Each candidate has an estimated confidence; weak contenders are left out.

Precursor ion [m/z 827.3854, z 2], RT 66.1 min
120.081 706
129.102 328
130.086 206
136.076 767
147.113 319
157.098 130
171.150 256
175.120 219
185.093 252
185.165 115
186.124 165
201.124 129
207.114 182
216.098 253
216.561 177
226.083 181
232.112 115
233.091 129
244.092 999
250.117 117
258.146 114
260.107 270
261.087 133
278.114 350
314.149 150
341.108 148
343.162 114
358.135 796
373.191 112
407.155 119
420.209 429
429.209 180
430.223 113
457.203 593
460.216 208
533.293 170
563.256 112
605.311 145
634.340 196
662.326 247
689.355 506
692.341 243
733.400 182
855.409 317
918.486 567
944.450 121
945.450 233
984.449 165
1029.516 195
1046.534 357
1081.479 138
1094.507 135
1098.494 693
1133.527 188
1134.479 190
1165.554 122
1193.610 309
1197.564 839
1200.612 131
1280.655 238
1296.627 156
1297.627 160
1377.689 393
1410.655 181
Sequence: NENVVNEYSSELEK (confidence 99%)
Mods: none
Theoretical neutral mass: 1652.7530 Da
Mass error: +2.0 ppm
Bonds covered: 9 of 13
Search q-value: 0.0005
Protein: Fibrinogen beta chain (FGB, P02675)
Taxon: Homo sapiens
Measured neutral mass: 1652.756 Da
Cleavage: one end was not made by the enzyme
Residues whose order the peaks leave open: N1-E2, S10-E13
Peaks accounted for: 147.113: y1 +K; 605.311: y5; 692.341: y6 +S; 855.409: y7 +Y; 984.449: y8 +E; 1098.494: y9 +N; 1197.564: y10 +V; 1296.627: y11 +V; 1410.655: y12 +N; 244.092: b2 +NE; 358.135: b3 +N; 457.203: b4 +V; 129.102: y1-18; 130.086: y1-17; 258.146: y2-18; 1081.479: y9-17; 226.083: b2-18; 341.108: b3-17; 216.098: a2; 429.209: a4; 343.162: int(ENV); 407.155: int(NEY); 136.076: immonium Y; 1297.627: y11 iso1

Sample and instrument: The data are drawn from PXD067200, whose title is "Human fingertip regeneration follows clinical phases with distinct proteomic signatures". The sample was obtained from Homo sapiens. Recorded for this sample: material: wound fluid; clinical group: fingertip amputation wound; treatment: silicone finger cap. Protein digestion was performed with trypsin. The instrument was Q Exactive HF.